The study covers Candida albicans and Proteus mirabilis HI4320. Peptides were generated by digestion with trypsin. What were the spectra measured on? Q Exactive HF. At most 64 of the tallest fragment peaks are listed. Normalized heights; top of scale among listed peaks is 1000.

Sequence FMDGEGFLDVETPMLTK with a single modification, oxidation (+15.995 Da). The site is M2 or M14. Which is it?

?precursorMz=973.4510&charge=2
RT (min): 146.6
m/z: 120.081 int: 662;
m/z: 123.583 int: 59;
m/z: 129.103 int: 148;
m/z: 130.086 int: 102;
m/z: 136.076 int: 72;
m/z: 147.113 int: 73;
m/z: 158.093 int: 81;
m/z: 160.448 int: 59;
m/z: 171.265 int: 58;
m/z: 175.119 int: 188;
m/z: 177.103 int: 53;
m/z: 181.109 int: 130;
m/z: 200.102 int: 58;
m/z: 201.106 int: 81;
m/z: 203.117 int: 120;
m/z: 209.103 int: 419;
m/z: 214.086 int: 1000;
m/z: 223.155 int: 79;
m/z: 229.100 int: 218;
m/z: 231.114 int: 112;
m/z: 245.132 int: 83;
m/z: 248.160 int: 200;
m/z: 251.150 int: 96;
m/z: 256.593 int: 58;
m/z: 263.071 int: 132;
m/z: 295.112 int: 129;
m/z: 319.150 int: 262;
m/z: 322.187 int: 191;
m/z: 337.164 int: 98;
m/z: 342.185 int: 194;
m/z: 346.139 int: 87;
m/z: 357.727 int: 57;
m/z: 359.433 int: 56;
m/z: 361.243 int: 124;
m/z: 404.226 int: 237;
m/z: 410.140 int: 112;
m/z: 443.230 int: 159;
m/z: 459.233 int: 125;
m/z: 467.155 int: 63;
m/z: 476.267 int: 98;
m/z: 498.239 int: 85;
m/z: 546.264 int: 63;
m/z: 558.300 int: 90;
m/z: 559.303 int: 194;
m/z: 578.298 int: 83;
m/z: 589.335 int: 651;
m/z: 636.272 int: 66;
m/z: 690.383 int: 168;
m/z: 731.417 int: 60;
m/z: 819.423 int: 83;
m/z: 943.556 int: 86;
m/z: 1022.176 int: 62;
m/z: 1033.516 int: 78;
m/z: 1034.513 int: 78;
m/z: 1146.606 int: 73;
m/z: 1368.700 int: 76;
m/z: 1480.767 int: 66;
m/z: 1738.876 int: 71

Position of the modification: M2. Written out: FM(ox)DGEGFLDVETPMLTK. The ion evidence from b2 at 295.112, y5 at 589.335 and y6 at 690.383 matches a modified M2 and not a modification on M14.

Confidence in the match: 99%
Explained peaks: 120.081: imm F | 129.103: y1-H2O | 130.086: y1-NH3 | 147.113: y1 | 231.114: b2-CH4SO | 248.160: y2 | 295.112: b2 | 342.185: int. PML | 346.139: b3-CH4SO | 361.243: y3 | 410.140: b3 | 443.230: int. TPML | 467.155: b4 | 589.335: y5 | 690.383: y6 | 819.423: y7 | 1033.516: y9 | 1034.513: y9 M+1 | 1146.606: y10